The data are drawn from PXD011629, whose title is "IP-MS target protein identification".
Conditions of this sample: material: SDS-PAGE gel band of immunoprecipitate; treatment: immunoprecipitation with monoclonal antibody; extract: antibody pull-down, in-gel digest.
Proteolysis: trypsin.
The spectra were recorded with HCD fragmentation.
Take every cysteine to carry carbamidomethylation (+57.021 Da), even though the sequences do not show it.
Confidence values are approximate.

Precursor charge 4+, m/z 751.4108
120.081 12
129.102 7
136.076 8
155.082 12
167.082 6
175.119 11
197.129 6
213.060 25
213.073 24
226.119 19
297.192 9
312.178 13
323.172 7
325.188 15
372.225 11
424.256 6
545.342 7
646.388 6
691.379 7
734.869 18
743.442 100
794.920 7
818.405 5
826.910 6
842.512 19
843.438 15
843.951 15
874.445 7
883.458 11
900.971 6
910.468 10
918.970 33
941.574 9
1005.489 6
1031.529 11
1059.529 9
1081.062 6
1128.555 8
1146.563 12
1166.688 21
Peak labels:
* 175.119 = y1 +R
* 545.342 = y5
* 646.388 = y6 +T
* 743.442 = y7 +P
* 372.225 = y7^2
* 842.512 = y8 +V
* 941.574 = y9 +V
* 1166.688 = y12 +PGA
* 1059.529 = b10
* 1146.563 = b11 +S
* 734.869 = b15^2
* 826.910 = b17^2 +PS
* 883.458 = b18^2 +L
* 918.970 = b19^2 +A
* 1031.529 = b22^2 +PGA
* 1081.062 = b23^2 +V
* 1128.555 = b11-H2O
* 818.405 = b17-NH3^2
* 874.445 = b18-H2O^2
* 910.468 = b19-NH3^2
* 155.082 = PG internal
* 197.129 = VP internal
* 226.119 = GPA internal
* 323.172 = PGPA internal
* 325.188 = PGAV internal
* 424.256 = PGAVV internal
ID: KHLHSGQEAASPGPAPSLAPGAVVPTSVIAR
Confidence in the match: high
Formula: C132H216N40O40
Theoretical neutral mass: 3001.6098 Da
Mass error: +1.4 ppm
Explained intensity: 71%
Backbone bonds with an ion: 12 of 30
Precursor neutral mass: 3001.614 Da